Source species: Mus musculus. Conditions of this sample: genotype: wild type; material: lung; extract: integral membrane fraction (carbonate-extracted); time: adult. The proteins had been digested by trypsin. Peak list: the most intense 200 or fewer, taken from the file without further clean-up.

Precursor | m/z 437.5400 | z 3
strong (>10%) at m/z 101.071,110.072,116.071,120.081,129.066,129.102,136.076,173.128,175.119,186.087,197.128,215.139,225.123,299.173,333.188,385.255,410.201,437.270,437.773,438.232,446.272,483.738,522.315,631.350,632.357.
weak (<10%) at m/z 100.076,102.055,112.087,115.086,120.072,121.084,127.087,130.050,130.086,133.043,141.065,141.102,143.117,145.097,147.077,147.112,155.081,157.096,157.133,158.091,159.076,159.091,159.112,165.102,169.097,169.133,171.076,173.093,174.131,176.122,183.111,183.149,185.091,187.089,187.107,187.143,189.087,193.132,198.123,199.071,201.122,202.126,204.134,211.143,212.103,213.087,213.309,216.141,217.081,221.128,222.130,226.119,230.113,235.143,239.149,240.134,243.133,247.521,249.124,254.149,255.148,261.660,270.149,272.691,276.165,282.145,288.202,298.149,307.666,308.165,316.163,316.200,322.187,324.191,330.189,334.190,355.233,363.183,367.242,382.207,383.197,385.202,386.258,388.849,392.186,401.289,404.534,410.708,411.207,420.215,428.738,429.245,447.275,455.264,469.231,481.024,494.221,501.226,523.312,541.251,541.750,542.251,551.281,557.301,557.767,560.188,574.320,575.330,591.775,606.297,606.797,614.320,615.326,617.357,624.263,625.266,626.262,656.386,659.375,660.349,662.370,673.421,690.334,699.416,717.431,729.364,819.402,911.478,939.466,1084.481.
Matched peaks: 175.12 -> y1 +R; 288.20 -> y2 +L; 385.26 -> y3 +P; 193.13 -> y3++; 522.32 -> y4 +H; 261.66 -> y4++; 659.38 -> y5 +H; 330.19 -> y5++; 819.40 -> y6 +C(+57.02); 410.20 -> y6++; 483.74 -> y7++ +F; 541.25 -> y8++ +D; 591.78 -> y9++ +T; 129.07 -> b2 +GA; 230.11 -> b3 +T; 158.09 -> y1-NH3; 367.24 -> y3-H2O; 212.10 -> b3-H2O; 101.07 -> a2; 560.19 -> internal-DFC(+57.02)H; 110.07 -> imm(H); 112.09 -> imm(R-NH3); 120.08 -> imm(F); 133.04 -> imm(C(cam)); 121.08 -> imm(F) 13C; 176.12 -> y1 13C; 386.26 -> y3 13C; 541.75 -> y8++ 13C; 542.25 -> y8++ 13C2
Peptide call: GATDFC(+57.02)HHPLR (almost certain)
Modifications: carbamidomethylation on C6; Elemental formula: C56H83N19O16S; Calculated monoisotopic mass: 1309.5986 Da; Precursor mass error: -0.3 ppm; Matched intensity: 25%; Protein: Steryl-sulfatase (Sts, P50427); Residues: 151-161; Taxon: Mus musculus